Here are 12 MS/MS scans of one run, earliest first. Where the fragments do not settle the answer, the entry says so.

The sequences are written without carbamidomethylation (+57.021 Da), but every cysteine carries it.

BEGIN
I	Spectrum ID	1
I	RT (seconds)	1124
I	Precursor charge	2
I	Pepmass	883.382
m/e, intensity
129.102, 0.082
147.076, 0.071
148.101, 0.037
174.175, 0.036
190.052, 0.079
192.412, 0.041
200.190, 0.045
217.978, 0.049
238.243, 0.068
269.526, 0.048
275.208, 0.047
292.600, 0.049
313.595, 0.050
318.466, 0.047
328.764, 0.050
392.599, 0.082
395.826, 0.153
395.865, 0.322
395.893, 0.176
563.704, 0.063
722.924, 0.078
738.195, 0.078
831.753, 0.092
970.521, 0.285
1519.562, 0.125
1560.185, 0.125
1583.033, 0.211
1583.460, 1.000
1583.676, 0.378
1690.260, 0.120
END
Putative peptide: [+42.0106]-M[+15.9949]ECTSEPDKEPEKK, low, 60%; anything else, low, 40%
Precursor neutral mass: 1764.749 Da
Marked peaks:
275.208	y2
970.521	y8
190.052	b1
129.102	y1-H2O

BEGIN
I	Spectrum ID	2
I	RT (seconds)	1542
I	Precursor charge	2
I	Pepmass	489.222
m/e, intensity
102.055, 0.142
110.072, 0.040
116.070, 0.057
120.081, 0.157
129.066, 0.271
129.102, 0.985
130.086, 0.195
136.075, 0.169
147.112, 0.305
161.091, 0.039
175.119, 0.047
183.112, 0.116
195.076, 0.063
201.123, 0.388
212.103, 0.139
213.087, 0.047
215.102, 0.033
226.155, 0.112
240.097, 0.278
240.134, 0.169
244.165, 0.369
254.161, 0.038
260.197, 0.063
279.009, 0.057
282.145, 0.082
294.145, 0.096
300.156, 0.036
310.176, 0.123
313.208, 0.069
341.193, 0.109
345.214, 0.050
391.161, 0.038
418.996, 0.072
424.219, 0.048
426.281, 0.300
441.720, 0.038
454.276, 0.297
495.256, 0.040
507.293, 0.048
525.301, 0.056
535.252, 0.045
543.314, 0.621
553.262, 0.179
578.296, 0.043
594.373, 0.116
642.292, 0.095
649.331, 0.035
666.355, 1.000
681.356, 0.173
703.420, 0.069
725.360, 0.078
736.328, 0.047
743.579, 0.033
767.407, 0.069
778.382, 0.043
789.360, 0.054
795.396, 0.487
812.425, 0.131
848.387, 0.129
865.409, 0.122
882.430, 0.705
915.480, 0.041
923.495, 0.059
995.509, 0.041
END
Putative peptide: TSFM[+15.9949]GQYK, high, 90%
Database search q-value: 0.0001
Precursor neutral mass: 976.429 Da
Marked peaks:
147.112	y1
310.176	y2
495.256	y4
642.292	y5
789.360	y6
129.102	y1-H2O
130.086	y1-NH3
578.296	y5-CH4SO
725.360	y6-CH4SO
161.091	a2
120.081	immonium F
136.075	immonium Y
Likely co-fragmented peptide: RPSIPDEKPTTPK (3+, m/z 489.27): y2 244.165, b2 254.161, b3 341.193, y3 345.214, b4 454.276, y5 543.314, b6 666.355, b7 795.396, y8 915.480, b8 923.495

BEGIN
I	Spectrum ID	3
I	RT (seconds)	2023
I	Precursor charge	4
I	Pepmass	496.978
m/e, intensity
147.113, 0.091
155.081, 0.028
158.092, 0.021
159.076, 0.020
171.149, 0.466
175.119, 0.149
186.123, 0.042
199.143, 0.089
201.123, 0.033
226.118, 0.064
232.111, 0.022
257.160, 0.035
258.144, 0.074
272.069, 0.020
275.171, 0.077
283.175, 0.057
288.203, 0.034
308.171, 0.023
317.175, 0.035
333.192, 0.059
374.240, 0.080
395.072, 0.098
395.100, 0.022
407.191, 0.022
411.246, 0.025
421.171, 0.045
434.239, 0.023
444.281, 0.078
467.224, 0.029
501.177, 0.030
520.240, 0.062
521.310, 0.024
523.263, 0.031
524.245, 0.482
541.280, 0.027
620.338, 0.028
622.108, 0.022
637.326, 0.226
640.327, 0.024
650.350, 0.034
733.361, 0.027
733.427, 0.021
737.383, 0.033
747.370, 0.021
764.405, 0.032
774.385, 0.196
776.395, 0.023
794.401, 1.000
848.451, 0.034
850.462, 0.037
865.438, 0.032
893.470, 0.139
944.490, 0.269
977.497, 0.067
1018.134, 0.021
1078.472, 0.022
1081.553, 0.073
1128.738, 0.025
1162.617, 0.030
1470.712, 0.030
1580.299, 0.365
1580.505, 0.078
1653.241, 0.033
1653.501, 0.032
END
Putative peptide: TGPQCDSSAHGIHIGYER, high, 90%
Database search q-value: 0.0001
Precursor neutral mass: 1983.883 Da
Marked peaks:
175.119	y1
467.224	y3
524.245	y4
637.326	y5
774.385	y6
944.490	y8
1081.553	y9
541.280	y9++
159.076	b2
158.092	y1-NH3
308.171	internal HGI
501.177	internal PQCD
Likely co-fragmented peptide: VVGSEFVQK (2+, m/z 496.77): y1 147.113, b2 199.143, y2 275.171, y3 374.240, y4 521.310, y5 650.350, y6 737.383, y7 794.401, y8 893.470

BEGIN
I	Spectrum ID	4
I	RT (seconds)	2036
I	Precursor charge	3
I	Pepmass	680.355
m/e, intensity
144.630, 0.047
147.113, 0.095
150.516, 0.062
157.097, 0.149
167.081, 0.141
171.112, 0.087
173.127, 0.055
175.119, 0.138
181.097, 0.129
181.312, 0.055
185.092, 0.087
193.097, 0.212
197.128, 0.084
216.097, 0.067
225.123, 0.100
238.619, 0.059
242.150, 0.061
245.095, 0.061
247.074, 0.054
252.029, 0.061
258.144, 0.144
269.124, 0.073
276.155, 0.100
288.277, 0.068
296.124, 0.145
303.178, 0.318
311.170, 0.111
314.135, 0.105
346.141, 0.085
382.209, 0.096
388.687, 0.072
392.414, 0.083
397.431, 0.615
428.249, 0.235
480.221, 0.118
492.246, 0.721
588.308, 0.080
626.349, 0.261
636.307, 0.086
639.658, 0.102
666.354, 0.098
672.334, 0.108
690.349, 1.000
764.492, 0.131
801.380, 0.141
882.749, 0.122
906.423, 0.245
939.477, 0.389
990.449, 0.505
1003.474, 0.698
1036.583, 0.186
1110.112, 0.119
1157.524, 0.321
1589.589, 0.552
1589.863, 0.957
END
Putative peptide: IKPVNAAGVGEPSEPTPM[+15.9949]TK, high, 90%
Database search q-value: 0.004
Precursor neutral mass: 2038.043 Da
Marked peaks:
147.113	y1
492.246	y4
690.349	y6
906.423	y8
1003.474	y9
801.380	y16++
1036.583	b11
428.249	y4-CH4SO
626.349	y6-CH4SO
672.334	y6-H2O
939.477	y9-CH4SO
666.354	b14-H2O++
296.124	internal EPS-H2O
311.170	internal PVN
314.135	internal EPS
346.141	internal TPM[+15.9949]
382.209	internal PVNA

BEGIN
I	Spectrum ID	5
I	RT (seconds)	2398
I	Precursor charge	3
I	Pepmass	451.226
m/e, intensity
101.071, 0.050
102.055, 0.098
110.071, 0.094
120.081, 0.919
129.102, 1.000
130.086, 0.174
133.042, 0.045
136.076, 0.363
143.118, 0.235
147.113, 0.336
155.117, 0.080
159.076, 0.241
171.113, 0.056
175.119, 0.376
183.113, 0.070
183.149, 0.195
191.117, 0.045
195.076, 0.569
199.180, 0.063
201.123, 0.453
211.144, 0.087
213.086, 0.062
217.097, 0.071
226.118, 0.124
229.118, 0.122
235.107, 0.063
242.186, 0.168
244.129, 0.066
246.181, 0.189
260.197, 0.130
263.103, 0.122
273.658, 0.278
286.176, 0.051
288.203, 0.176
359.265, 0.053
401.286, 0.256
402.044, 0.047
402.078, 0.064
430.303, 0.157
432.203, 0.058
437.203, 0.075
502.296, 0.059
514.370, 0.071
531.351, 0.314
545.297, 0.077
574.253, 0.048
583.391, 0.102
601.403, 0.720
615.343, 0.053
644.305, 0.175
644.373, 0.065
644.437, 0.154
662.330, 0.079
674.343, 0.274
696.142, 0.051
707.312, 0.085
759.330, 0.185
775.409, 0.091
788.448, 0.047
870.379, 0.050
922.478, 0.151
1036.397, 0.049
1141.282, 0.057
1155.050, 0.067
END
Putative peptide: DADKFICQNLK, very high, 99%
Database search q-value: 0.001
Precursor neutral mass: 1350.656 Da
Marked peaks:
147.113	y1
260.197	y2
502.296	y4
662.330	y5
775.409	y6
922.478	y7
129.102	y1-H2O
130.086	y1-NH3
242.186	y2-H2O
159.076	a2
101.071	immonium Q
120.081	immonium F
133.042	immonium C(cam)
Likely co-fragmented peptide: EELTAIVK (2+, m/z 451.76): y2 246.181, y3 359.265, y4 430.303, y5 531.351, y6 644.437

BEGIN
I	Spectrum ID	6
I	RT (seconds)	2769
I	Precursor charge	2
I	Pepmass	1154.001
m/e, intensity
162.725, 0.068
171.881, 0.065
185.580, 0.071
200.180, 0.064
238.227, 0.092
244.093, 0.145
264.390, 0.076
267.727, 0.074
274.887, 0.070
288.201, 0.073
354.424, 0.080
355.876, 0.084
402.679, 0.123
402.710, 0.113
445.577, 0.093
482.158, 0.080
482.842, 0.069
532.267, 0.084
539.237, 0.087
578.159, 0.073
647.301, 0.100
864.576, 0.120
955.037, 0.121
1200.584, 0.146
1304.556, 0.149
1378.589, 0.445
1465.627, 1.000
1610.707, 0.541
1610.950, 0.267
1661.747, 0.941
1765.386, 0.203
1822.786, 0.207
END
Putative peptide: AGDIECPVSGSTEEVEDEEVR, high, 90%
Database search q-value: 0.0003
Precursor neutral mass: 2305.987 Da
Marked peaks:
532.267	y4
647.301	y5
1378.589	y12
1465.627	y13
1661.747	y15
244.093	b3
1304.556	y11-NH3

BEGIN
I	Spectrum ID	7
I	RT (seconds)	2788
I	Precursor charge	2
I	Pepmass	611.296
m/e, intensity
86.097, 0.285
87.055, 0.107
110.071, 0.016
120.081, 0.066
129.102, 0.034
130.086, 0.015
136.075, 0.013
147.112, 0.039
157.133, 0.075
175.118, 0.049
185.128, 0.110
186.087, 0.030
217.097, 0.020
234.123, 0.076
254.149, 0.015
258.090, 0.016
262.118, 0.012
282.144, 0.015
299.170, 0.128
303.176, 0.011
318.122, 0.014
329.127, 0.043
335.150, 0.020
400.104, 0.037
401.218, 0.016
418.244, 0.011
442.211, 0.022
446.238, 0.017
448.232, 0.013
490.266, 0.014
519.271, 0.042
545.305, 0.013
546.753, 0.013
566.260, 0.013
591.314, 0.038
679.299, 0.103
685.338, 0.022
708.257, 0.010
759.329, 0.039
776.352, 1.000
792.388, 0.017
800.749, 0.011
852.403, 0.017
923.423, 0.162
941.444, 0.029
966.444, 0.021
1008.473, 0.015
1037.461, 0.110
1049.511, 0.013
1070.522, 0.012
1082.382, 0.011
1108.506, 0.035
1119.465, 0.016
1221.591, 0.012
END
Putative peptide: LANFPCAICR, very high, 99%
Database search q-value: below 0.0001
Precursor neutral mass: 1220.577 Da
Marked peaks:
175.118	y1
335.150	y2
448.232	y3
519.271	y4
679.299	y5
776.352	y6
923.423	y7
1037.461	y8
1108.506	y9
185.128	b2
299.170	b3
446.238	b4
318.122	y2-NH3
759.329	y6-NH3
282.144	b3-NH3
157.133	a2
418.244	a4
1221.591	precursor
186.087	internal AN
234.123	internal NF-CO
258.090	internal PC
262.118	internal NF
329.127	internal PCA
442.211	internal PCAI
86.097	immonium L/I
87.055	immonium N
120.081	immonium F

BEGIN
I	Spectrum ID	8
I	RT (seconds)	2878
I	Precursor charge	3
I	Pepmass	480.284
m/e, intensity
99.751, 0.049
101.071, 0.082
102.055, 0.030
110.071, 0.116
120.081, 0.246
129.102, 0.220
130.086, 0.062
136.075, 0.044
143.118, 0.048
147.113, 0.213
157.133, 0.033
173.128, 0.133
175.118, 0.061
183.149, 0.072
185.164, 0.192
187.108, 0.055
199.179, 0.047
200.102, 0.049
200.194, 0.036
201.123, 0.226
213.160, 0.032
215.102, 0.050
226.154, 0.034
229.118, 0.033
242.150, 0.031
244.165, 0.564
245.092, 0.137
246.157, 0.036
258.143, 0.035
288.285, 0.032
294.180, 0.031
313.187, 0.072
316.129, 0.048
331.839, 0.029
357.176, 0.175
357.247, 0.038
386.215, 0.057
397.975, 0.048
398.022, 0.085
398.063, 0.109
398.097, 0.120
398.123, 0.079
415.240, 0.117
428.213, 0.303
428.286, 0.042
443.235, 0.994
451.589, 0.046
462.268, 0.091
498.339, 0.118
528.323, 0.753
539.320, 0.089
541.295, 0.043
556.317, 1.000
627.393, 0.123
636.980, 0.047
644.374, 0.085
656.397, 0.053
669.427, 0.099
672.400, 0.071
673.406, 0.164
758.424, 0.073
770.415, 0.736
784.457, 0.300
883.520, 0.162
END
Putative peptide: RTQGLVDLQALPK, very high, 99%
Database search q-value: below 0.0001
Precursor neutral mass: 1437.830 Da
Marked peaks:
147.113	y1
244.165	y2
357.247	y3
428.286	y4
669.427	y6
784.457	y7
883.520	y8
386.215	b3
443.235	b4
556.317	b5
770.415	b7
129.102	y1-H2O
130.086	y1-NH3
226.154	y2-H2O
539.320	y5-NH3
415.240	a4
528.323	a5
185.164	internal LV-CO
187.108	internal VD-CO
200.102	internal QA
201.123	internal DL-CO
213.160	internal LV
215.102	internal VD
229.118	internal DL
242.150	internal LQ
313.187	internal LQA
357.176	internal DLQ
428.213	internal DLQA
101.071	immonium Q

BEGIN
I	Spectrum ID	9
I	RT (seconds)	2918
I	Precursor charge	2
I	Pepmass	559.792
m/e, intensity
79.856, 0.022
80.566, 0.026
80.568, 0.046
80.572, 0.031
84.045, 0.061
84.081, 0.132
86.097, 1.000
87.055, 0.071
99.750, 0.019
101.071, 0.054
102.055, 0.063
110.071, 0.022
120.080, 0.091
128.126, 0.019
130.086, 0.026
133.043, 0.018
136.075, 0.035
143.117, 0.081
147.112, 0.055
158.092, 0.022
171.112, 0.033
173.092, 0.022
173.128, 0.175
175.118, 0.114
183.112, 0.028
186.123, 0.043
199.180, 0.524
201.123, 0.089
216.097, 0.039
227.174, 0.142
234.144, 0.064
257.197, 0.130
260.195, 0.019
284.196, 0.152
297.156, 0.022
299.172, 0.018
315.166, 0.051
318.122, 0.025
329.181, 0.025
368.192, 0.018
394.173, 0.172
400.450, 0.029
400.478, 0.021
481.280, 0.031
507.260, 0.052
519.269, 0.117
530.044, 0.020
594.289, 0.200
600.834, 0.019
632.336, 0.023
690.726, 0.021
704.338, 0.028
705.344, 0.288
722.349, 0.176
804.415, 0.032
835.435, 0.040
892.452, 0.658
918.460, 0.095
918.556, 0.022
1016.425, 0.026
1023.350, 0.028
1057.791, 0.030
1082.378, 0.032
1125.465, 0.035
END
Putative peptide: VTNVWALCR, very high, 99%
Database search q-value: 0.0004
Precursor neutral mass: 1117.569 Da
Marked peaks:
175.118	y1
519.269	y4
705.344	y5
804.415	y6
918.460	y7
201.123	b2
315.166	b3
158.092	y1-NH3
318.122	y2-NH3
183.112	b2-H2O
297.156	b3-H2O
173.128	a2
86.097	immonium L/I
87.055	immonium N
133.043	immonium C(cam)
Likely co-fragmented peptide: LIGIQSLCSK (2+, m/z 559.81): y1 147.112, b2 227.174, y2 234.144, b3 284.196, y3 394.173, y4 507.260, y5 594.289, y6 722.349, y7 835.435, y8 892.452

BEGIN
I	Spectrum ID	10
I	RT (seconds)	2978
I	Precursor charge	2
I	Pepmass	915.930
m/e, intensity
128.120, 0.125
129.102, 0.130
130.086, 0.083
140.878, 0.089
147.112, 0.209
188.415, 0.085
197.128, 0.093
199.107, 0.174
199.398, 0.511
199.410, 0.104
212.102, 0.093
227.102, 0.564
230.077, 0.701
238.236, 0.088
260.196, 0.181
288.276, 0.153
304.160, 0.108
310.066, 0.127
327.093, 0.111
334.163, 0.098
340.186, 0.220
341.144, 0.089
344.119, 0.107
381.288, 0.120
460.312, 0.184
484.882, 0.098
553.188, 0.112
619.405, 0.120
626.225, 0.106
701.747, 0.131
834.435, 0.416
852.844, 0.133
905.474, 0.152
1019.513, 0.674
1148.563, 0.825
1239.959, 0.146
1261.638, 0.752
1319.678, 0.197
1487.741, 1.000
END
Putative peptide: NDNPEIENANEMTVLK, very high, 99%
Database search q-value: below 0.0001
Precursor neutral mass: 1829.845 Da
Marked peaks:
147.112	y1
260.196	y2
460.312	y4
834.435	y7
905.474	y8
1019.513	y9
1148.563	y10
1261.638	y11
1487.741	y13
230.077	b2
344.119	b3
129.102	y1-H2O
130.086	y1-NH3
327.093	b3-NH3
553.188	b5-NH3
199.107	internal PE-CO
212.102	internal NP
227.102	internal PE
340.186	internal PEI
341.144	internal NPE

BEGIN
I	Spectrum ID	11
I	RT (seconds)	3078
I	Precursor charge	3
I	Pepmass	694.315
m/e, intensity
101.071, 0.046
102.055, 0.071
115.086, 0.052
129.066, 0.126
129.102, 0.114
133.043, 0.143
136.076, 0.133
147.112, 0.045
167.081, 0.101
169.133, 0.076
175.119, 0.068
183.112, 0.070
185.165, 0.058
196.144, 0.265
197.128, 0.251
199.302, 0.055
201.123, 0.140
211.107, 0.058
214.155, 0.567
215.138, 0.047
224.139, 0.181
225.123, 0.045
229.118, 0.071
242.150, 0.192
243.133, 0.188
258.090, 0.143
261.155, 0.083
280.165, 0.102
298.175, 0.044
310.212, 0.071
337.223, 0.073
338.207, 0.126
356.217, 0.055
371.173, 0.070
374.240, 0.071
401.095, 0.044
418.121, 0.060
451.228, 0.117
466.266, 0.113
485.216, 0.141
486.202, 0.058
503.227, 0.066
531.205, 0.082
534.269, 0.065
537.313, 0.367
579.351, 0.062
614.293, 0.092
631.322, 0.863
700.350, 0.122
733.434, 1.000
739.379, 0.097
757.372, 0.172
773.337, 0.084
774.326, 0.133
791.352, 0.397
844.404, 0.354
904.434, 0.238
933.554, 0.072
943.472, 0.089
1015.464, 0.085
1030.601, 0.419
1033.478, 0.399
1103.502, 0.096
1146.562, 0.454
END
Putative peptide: ATCGLPQSYCVSGPNQWR, high, 90%
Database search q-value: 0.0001
Precursor neutral mass: 2079.923 Da
Marked peaks:
175.119	y1
700.350	y5
757.372	y6
844.404	y7
943.472	y8
1103.502	y9
503.227	b5
485.216	b5-H2O
101.071	immonium Q
133.043	immonium C(cam)
136.076	immonium Y
Likely co-fragmented peptide: QIIEICPCLNK (2+, m/z 694.36): y1 147.112, b2 242.150, y2 261.155, y3 374.240, y4 534.269, y5 631.322, y6 791.352, y7 904.434, y8 1033.478, y9 1146.562

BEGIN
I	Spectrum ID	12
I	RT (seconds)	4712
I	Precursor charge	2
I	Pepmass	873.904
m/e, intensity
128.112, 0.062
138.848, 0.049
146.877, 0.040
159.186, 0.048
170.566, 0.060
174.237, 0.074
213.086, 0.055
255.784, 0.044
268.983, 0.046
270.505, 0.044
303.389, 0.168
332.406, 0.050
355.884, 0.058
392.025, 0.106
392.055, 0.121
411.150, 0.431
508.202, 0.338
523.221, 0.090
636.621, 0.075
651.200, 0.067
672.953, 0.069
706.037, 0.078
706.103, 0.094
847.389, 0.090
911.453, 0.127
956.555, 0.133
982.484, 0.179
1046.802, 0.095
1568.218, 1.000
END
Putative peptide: [-17.0265]-QPSDPAWAPDFYIEK, high, 90%
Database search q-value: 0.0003
Precursor neutral mass: 1745.793 Da
Marked peaks:
911.453	y7
982.484	y8
411.150	b4
508.202	b5
523.221	internal PDFY

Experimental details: The biological material was derived from Schistosoma mansoni. Conditions of this sample: material: esophageal fragment of adult worm; time: adult, 45 days after mouse infection. The proteins were cleaved with trypsin. Analysis was carried out on Q Exactive HF.